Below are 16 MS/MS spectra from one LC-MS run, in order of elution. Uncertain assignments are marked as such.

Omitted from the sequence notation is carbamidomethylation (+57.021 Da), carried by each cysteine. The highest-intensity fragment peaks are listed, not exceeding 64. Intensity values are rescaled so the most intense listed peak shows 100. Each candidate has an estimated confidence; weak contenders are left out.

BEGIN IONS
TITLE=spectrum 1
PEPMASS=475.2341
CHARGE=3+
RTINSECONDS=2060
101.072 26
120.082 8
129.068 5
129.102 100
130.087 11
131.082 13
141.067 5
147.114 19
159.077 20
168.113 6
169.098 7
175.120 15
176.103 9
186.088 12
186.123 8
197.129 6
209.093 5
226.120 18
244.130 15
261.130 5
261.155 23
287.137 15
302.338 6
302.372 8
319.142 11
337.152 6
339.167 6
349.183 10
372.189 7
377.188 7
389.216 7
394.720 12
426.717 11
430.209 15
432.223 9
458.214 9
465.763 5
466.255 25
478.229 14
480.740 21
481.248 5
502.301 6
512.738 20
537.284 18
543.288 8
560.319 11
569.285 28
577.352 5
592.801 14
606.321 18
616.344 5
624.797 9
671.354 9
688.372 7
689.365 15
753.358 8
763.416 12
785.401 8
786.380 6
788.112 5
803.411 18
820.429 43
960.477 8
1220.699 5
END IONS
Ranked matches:
- TGQLGDVM[Oxidation]KESSR: 99%
Mods: oxidation on M8
Calculated mass: 1422.6773 Da
Precursor error: +2.2 ppm
Order not shown by the fragments: T1-G2, G5-D6
Matched peaks: 101.07 [imm. Q]; 131.08 [a2]; 141.07 [b2-H2O]; 159.08 [b2]; 175.12 [y1]; 287.14 [b3]; 349.18 [y3]; 377.19 [y6++]; 394.72 [y7-CH4SO++]; 426.72 [y7++]; 478.23 [y4]; 480.74 [y9-CH4SO++]; 512.74 [y9++]; 537.28 [y10-CH4SO++]; 569.29 [y10++]; 606.32 [y5]; 624.80 [y11-NH3++]; 689.37 [y6-CH4SO]; 753.36 [y6]; 960.48 [y9-CH4SO]
Probable second peptide in the scan: KGFNLQNK/2 at m/z 474.77, with 147.11 [y1]; 186.12 [b2]; 261.16 [y2]; 389.22 [y3]; 502.30 [y4]; 560.32 [b5]; 616.34 [y5]; 763.42 [y6]; 820.43 [y7]

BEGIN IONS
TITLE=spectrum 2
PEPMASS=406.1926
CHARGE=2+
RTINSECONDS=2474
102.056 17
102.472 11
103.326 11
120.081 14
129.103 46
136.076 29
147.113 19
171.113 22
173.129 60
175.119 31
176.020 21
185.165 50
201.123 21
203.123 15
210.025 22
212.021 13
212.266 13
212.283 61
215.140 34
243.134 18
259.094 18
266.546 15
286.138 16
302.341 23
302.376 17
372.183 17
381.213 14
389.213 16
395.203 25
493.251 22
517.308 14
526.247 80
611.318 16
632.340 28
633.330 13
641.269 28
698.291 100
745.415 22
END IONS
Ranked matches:
- LGDMYGR: 99%
Mods: none
Calculated mass: 810.3694 Da
Precursor error: +1.5 ppm
Order not shown by the fragments: Y5-G6
Matched peaks: 136.08 [imm. Y]; 171.11 [b2]; 175.12 [y1]; 286.14 [b3]; 395.20 [y3]; 526.25 [y4]; 641.27 [y5]; 698.29 [y6]
Probable second peptide in the scan: VLEEIDKANGK/3 at m/z 405.89, with 147.11 [y1]; 389.21 [y4]; 517.31 [y5]; 632.34 [y6]; 745.42 [y7]

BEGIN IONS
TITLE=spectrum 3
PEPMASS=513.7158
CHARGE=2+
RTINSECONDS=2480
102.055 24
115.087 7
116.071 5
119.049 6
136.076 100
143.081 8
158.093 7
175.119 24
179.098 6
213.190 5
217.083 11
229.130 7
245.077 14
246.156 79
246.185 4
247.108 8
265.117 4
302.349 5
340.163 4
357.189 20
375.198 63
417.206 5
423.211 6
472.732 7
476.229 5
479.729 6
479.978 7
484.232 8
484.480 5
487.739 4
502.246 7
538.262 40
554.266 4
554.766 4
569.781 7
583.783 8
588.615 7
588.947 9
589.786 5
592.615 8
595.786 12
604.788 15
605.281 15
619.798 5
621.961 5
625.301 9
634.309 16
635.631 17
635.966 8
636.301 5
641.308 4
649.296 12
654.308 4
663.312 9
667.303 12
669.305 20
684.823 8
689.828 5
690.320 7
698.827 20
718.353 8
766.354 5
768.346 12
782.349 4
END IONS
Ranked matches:
- DEIEM[Oxidation]SMR: 65%
- DEIEMSM[Oxidation]R: 20%
Localization is not certain.
Matched peaks for the first candidate: 102.06 [imm. E]; 158.09 [y1-NH3]; 175.12 [y1]; 217.08 [a2]; 245.08 [b2]; 476.23 [y4-CH4SO]; 718.35 [y6-CH4SO]; 782.35 [y6]

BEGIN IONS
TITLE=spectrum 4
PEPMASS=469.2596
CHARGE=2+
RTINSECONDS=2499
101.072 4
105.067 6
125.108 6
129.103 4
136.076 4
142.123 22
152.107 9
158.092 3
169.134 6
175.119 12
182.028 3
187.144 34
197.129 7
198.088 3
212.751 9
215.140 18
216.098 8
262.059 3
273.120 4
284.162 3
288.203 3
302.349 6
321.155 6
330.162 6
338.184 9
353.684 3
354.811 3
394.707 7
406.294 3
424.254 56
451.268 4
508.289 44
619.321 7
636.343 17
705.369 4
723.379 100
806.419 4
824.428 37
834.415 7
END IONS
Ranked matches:
- LTSQGIYR: 99%
Mods: none
Calculated mass: 936.5029 Da
Precursor error: +1.9 ppm
Order not shown by the fragments: none
Matched peaks: 101.07 [imm. Q]; 136.08 [imm. Y]; 158.09 [y1-NH3]; 175.12 [y1]; 187.14 [a2]; 197.13 [b2-H2O]; 198.09 [int SQ-H2O]; 215.14 [b2]; 216.10 [int SQ]; 273.12 [int SQG]; 284.16 [b3-H2O]; 321.16 [y2-NH3]; 338.18 [y2]; 353.68 [y6-NH3++]; 451.27 [y3]; 508.29 [y4]; 619.32 [y5-NH3]; 636.34 [y5]; 705.37 [y6-H2O]; 723.38 [y6]; 806.42 [y7-H2O]; 824.43 [y7]

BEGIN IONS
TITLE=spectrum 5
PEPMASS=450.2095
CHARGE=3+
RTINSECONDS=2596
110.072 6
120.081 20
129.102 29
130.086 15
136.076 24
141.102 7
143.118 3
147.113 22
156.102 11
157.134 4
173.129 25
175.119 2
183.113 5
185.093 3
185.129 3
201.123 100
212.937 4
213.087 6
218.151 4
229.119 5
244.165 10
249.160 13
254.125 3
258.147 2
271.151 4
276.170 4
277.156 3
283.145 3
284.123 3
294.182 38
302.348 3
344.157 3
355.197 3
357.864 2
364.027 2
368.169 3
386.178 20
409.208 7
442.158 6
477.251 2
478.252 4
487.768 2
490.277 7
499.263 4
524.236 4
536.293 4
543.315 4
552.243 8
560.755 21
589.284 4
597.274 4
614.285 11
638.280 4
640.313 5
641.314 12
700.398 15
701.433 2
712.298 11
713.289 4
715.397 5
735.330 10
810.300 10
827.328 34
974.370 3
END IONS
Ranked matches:
- DINRDPNDDFK: 99%
Mods: none
Calculated mass: 1347.6055 Da
Precursor error: +0.9 ppm
Order not shown by the fragments: D1-I2, N3-R4
Matched peaks: 120.08 [imm. F]; 129.10 [y1-H2O]; 130.09 [y1-NH3]; 147.11 [y1]; 185.09 [int DP-CO]; 201.12 [a2]; 213.09 [int DP]; 229.12 [b2]; 271.15 [int NR]; 276.17 [y2-H2O]; 277.16 [y2-NH3]; 294.18 [y2]; 368.17 [y6++]; 386.18 [int NRD]; 409.21 [y3]; 442.16 [int DPND]; 499.26 [b4]; 524.24 [y4]; 552.24 [y9-NH3++]; 560.76 [y9++]; 614.29 [b5]; 638.28 [y5]; 735.33 [y6]

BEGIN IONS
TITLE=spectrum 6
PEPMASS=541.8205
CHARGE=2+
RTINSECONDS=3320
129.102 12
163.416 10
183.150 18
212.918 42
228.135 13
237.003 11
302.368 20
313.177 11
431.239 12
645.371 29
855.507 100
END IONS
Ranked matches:
- VQPLTIGQAR: 90%
Mods: none
Calculated mass: 1081.6244 Da
Precursor error: +1.9 ppm
Order not shown by the fragments: V1-Q2, P3-L4, T5-I6, G7-R10
Matched peaks: 228.14 [b2]; 431.24 [y4]; 645.37 [y6]; 855.51 [y8]

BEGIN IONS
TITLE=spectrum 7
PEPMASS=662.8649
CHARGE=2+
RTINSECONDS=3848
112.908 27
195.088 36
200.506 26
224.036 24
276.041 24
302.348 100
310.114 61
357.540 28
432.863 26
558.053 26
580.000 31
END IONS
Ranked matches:
- GHDIVTVIGGATGK: 60%
- something unlisted: 40%
Matched peaks: 195.09 [b2]; 310.11 [b3]

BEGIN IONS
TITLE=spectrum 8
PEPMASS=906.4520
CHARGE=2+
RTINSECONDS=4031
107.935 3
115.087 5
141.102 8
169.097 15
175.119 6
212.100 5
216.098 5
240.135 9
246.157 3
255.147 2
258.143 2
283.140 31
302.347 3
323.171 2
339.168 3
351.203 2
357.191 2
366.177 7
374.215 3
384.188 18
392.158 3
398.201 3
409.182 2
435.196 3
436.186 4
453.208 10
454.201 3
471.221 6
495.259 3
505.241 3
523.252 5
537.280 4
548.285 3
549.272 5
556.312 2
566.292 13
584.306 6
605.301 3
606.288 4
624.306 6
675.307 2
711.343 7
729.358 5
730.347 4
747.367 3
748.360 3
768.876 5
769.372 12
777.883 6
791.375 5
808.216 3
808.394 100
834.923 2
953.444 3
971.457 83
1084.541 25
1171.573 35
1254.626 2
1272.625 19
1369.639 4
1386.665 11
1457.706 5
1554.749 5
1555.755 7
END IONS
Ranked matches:
- GSLPANTSIYPSSYQAR: 99%
Mods: none
Calculated mass: 1810.8850 Da
Precursor error: +2.5 ppm
Order not shown by the fragments: G1-L3
Matched peaks: 141.10 [int PA-CO]; 169.10 [int PA]; 175.12 [y1]; 216.10 [int NT]; 240.14 [b3-H2O]; 246.16 [y2]; 258.14 [b3]; 283.14 [int PAN]; 357.19 [y3-NH3]; 374.22 [y3]; 384.19 [int PANT]; 471.22 [int PANTS]; 523.25 [b6-NH3]; 537.28 [y4]; 584.31 [int PANTSI]; 624.31 [y5]; 711.34 [y6]; 729.36 [y13++]; 768.88 [y14-H2O++]; 769.37 [y14-NH3++]; 777.88 [y14++]; 791.38 [y7-NH3]; 808.39 [y7]; 953.44 [y8-H2O]; 971.46 [y8]; 1084.54 [y9]; 1171.57 [y10]; 1254.63 [y11-H2O]; 1272.63 [y11]; 1369.64 [y12-NH3]; 1386.67 [y12]; 1457.71 [y13]; 1554.75 [y14]; 1555.76 [y14 isotope]

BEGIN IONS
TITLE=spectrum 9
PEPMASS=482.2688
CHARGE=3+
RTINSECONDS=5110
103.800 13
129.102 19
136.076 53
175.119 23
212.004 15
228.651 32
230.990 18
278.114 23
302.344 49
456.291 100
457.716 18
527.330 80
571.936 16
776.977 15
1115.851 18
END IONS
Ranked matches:
- YNINVNSIAPLAR: 90%
Mods: none
Calculated mass: 1443.7834 Da
Precursor error: +0.8 ppm
Order not shown by the fragments: Y1-N2, I3-I8, P10-A12
Matched peaks: 136.08 [imm. Y]; 175.12 [y1]; 228.65 [y4++]; 278.11 [b2]; 456.29 [y4]; 527.33 [y5]

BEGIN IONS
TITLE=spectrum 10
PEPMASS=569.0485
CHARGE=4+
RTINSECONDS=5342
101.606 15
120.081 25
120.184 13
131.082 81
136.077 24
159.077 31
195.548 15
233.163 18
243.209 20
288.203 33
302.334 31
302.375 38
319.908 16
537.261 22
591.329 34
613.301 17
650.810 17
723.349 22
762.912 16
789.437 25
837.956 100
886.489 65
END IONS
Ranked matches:
- SADDLPPSSHIRPWSIPELR: 90%
Mods: none
Calculated mass: 2272.1600 Da
Precursor error: +2.1 ppm
Order not shown by the fragments: S1-A2, D3-L5, S8-E18, L19-R20
Matched peaks: 131.08 [a2]; 159.08 [b2]; 288.20 [y2]; 591.33 [y15+++]; 789.44 [y13++]; 837.96 [y14++]; 886.49 [y15++]

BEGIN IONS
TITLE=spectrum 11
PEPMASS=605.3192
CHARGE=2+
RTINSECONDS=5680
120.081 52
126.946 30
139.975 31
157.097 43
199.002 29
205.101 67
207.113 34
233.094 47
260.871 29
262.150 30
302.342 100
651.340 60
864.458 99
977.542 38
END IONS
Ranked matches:
- TMINVFLESR: 90%
Mods: none
Calculated mass: 1208.6223 Da
Precursor error: +1.2 ppm
Order not shown by the fragments: T1-M2, N4-V5, F6-E8, S9-R10
Matched peaks: 120.08 [imm. F]; 205.10 [a2]; 233.09 [b2]; 262.15 [y2]; 651.34 [y5]; 864.46 [y7]; 977.54 [y8]

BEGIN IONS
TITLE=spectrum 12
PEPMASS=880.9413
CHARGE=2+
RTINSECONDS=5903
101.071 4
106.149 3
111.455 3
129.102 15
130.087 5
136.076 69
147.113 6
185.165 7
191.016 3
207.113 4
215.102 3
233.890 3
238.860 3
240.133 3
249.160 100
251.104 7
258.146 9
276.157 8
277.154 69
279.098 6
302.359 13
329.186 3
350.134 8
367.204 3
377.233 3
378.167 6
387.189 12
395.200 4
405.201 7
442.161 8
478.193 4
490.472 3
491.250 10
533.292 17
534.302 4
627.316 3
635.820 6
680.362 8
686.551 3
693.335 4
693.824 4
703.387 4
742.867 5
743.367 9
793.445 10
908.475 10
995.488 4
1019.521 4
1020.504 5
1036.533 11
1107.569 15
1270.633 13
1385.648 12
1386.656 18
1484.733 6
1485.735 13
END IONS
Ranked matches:
- YLVDYAQDLFKEEK: 99%
Mods: none
Calculated mass: 1759.8669 Da
Precursor error: +0.7 ppm
Order not shown by the fragments: Y1-L2
Matched peaks: 101.07 [imm. Q]; 129.10 [y1-H2O]; 130.09 [y1-NH3]; 136.08 [imm. Y]; 147.11 [y1]; 215.10 [int VD]; 249.16 [a2]; 251.10 [int DY-CO]; 258.15 [y2-H2O]; 276.16 [y2]; 277.15 [b2]; 279.10 [int DY]; 350.13 [int DYA]; 378.17 [int VDY]; 387.19 [y3-H2O]; 405.20 [y3]; 478.19 [int DYAQ]; 491.25 [b4]; 533.29 [y4]; 635.82 [y10++]; 680.36 [y5]; 693.34 [y11++]; 742.87 [y12++]; 743.37 [b12++]; 793.45 [y6]; 908.48 [y7]; 1036.53 [y8]; 1107.57 [y9]; 1270.63 [y10]; 1385.65 [y11]; 1386.66 [y11 isotope]; 1484.73 [y12]; 1485.74 [b12]

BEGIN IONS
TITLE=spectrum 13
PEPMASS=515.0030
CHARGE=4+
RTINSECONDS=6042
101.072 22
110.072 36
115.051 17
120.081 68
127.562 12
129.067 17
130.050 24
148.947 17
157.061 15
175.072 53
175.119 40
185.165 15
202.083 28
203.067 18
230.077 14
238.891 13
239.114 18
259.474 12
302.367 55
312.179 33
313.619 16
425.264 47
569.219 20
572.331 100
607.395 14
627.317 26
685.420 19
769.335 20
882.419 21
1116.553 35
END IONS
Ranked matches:
- DSNSSIVTHAMNDIFLHR: 90%
Mods: none
Calculated mass: 2055.9796 Da
Precursor error: +1.6 ppm
Order not shown by the fragments: D1-S2, N3-T8, A10-D13
Matched peaks: 110.07 [imm. H]; 120.08 [imm. F]; 175.07 [a2]; 175.12 [y1]; 202.08 [int SN]; 203.07 [b2]; 230.08 [int ND]; 239.11 [int TH]; 312.18 [y2]; 425.26 [y3]; 572.33 [y4]; 627.32 [y10++]; 685.42 [y5]; 1116.55 [y9]

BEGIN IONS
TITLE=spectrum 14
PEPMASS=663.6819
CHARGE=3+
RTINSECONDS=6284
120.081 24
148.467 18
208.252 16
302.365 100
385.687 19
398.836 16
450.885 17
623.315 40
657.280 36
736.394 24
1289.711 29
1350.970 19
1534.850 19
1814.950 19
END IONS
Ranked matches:
- DKDSPNIAALDLLFNSQK: 60%
- something unlisted: 40%
Matched peaks: 120.08 [imm. F]; 385.69 [b7++]; 623.32 [y5]; 657.28 [b6]; 736.39 [y6]

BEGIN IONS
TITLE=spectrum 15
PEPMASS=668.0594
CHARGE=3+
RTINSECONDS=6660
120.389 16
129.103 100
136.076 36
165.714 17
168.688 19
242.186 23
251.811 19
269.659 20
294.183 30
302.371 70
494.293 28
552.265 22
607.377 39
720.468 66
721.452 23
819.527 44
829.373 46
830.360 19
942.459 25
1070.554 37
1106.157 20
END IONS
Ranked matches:
- LKPPDEIYNIVLLSLFK: 90%
Mods: none
Calculated mass: 2001.1551 Da
Precursor error: +0.7 ppm
Order not shown by the fragments: L1-K2, P3-N9, S14-L15, F16-K17
Matched peaks: 129.10 [y1-H2O]; 136.08 [imm. Y]; 242.19 [b2]; 294.18 [y2]; 494.29 [y4]; 552.27 [int PPDEI]; 607.38 [y5]; 720.47 [y6]; 819.53 [y7]; 1070.55 [b9]

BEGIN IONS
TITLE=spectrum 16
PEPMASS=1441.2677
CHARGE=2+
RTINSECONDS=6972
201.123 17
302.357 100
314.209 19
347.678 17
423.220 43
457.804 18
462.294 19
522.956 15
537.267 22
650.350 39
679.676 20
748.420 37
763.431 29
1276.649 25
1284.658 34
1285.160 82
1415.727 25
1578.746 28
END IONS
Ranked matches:
- SLLPPLDNIINLYDFEYLASQTLTK: 90%
Mods: none
Calculated mass: 2880.5161 Da
Precursor error: +1.7 ppm
Order not shown by the fragments: S1-L2, P4-L12, D14-L18, A19-Q21, T22-K25
Matched peaks: 201.12 [b2]; 314.21 [b3]; 462.29 [y4]; 537.27 [int PPLDN]; 650.35 [int PPLDNI]; 748.42 [y7]; 1284.66 [y22++]; 1285.16 [y22++ isotope]; 1415.73 [y12]; 1578.75 [y13]

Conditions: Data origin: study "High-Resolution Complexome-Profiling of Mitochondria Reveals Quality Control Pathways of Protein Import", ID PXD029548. Organism: Saccharomyces cerevisiae. Conditions of this sample: material: isolated mitochondria; extract: digitonin-solubilised protein complexes, blue native gel slice; fraction: gel slice 113. Digested with trypsin. The data come from Orbitrap Exploris 480.